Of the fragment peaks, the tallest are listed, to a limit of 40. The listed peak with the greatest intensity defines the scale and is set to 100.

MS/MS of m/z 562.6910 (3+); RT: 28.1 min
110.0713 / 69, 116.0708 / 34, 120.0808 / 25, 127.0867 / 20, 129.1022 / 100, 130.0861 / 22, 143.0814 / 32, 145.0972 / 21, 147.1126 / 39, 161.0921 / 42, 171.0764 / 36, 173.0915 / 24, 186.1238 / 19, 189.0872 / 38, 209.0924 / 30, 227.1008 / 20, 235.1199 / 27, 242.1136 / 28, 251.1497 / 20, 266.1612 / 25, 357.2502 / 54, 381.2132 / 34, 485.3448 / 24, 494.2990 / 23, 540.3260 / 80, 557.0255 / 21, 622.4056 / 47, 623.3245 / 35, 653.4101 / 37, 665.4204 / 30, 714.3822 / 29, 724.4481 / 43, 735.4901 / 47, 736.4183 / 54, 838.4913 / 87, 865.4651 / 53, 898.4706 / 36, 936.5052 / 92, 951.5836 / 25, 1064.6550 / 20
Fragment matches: imm H at 110.07, y1-H2O at 129.10, y1-NH3 at 130.09, y1 at 147.11, int. LH at 251.15, int. HK at 266.16, y3 at 357.25, y4 at 485.34, b5 at 540.33, y5 at 622.41, b6 at 653.41, b7 at 724.45, y6 at 735.49, b8 at 838.49, b9 at 951.58, b10 at 1064.66
Potential peptides: {"GRLNVLANILHKPLK": "99%"}
Formula: C77H136N24O18; Protein's organism: Akkermansia muciniphila; Precursor neutral mass: 1685.051 Da; Order not shown by the fragments: G1-V5, P13-L14
Apparently also in the isolation window: STAEIEIFSK, 2+, precursor 562.80. Ions: b2 at 189.09, y3 at 381.21, y4 at 494.30, y7 at 865.47, y8 at 936.51

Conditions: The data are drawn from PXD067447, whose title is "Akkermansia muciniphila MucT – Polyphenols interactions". In terms of species, the sample is from Akkermansia muciniphila ATCC BAA-835. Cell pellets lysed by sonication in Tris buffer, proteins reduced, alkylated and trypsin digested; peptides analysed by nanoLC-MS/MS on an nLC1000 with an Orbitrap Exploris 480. Recorded for this sample: strain: MucT (ATCC BAA-835); material: cells; medium: basal medium; treatment: vehicle control; time: 12 h. The enzyme used for digestion was trypsin. Instrument: Orbitrap Exploris 480; fragmentation: HCD.